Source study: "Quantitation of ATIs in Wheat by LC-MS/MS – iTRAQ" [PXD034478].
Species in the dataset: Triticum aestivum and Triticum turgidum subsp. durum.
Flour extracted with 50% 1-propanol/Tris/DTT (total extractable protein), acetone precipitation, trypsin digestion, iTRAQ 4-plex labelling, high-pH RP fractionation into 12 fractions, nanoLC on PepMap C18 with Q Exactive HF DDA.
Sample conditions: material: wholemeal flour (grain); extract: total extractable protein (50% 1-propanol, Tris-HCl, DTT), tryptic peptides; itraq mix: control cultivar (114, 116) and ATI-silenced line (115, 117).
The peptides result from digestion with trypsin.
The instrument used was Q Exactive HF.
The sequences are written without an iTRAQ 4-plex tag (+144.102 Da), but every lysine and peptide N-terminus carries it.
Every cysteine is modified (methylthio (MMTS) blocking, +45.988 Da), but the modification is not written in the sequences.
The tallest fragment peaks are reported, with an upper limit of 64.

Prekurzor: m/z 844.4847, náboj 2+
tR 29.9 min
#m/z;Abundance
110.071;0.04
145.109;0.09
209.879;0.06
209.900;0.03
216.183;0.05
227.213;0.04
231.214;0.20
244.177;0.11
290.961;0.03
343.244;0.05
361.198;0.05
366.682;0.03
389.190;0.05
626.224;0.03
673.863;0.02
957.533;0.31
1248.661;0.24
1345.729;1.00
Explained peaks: 957.533 [y9], 1248.661 [y12], 1345.729 [y13], 244.177 [b1], 343.244 [b2], 216.183 [a1], 389.190 [internal PPGH], 110.071 [H immonium], 145.109 [intact tag]
Best match: VVPPGHPVVEIASSR
ID confidence: 85%
Next best: other (confidence 15%)
Calculated monoisotopic mass: 1686.9539 Da
Error: +0.6 ppm
Matched intensity: 80%
Bond coverage: 4 of 14
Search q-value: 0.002
Order not fixed by the main ion series: P4-H6, P7-R15